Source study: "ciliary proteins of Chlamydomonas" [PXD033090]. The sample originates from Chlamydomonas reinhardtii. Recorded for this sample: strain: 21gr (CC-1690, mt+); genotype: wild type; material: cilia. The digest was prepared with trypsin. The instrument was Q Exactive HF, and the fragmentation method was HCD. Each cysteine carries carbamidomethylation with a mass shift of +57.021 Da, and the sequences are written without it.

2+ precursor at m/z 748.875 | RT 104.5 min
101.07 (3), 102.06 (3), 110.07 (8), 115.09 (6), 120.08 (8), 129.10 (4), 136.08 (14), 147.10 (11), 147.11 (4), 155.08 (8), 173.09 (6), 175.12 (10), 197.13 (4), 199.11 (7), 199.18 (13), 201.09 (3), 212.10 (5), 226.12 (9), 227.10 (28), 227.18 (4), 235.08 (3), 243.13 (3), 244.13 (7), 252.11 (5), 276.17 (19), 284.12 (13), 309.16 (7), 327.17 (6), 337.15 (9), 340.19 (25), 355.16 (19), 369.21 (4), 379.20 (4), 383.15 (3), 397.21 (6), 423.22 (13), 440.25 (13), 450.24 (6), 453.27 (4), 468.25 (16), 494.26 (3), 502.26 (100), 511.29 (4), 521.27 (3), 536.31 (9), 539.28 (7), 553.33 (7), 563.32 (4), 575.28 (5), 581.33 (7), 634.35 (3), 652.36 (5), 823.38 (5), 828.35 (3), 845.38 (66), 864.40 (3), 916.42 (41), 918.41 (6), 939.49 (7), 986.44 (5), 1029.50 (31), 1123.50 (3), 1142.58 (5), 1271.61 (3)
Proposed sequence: AGPELLAPMDPETR
Estimated confidence: confident
Mods: none | Monoisotopic mass: 1495.7341 Da | Share of listed intensity explained: 73% | Bond coverage: 8 of 13 | Protein match: Inner-arm dynein f/I1 light chain (MOT7, A0A2K3E783) | Position in protein: 165-178 | Order taken from the database: A1-P3, P8-D10, P11-E12
Fragment matches:
y4 502.26
y7 845.38
y8 916.42
y9 1029.50
int PE 227.10
int PEL 340.19
b4 355.16
y2 276.17
b5 468.25
int LL-CO 199.18
int GPE 284.12
a5 440.25
y1 175.12
b4-H2O 337.15
b3 226.12
int GP 155.08
a6 553.33
b6 581.33
int PE-CO 199.11
b5-H2O 450.24
a4 327.17
int GPEL 397.21
y10 1142.58
b7 652.36
int PELL 453.27
int LL 227.18
b6-H2O 563.32
int EL 243.13
a2 101.07
b7-H2O 634.35
y7-NH3 828.35
imm(E) 102.06